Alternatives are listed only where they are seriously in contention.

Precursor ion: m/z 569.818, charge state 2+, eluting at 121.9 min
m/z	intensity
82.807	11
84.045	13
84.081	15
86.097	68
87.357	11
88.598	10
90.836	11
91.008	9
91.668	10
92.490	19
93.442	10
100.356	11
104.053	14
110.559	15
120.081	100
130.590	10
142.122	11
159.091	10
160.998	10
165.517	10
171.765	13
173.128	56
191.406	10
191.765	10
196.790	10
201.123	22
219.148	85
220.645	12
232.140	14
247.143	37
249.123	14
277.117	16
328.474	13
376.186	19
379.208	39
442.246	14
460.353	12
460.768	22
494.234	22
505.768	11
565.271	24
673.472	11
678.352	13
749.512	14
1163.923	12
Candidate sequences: {"FVLTLAN[+0.9840]GRF": "99%"}
Modified residues: deamidation on N7 | Monoisotopic mass: 1137.6182 Da | Backbone bonds with an ion: 5 of 9 | From protein: Dehydrogenase/reductase (SDR family) member 1 (DHRS1, A0A671XF69) | Protein positions: 301-310 | Protein's organism: Sparus aurata | Stretches of unproven order: F1-V2, L3-T4, G8-F10
Interpreted peaks:
379.21 y3
494.23 y4
565.27 y5
678.35 y6
247.14 b2
219.15 a2
86.10 immonium L/I
120.08 immonium F

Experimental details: Biological source: Sparus aurata. The sample: material: liver; trial: net handling; time: 45 days. Cleavage enzyme: trypsin. The instrument used was Q Exactive.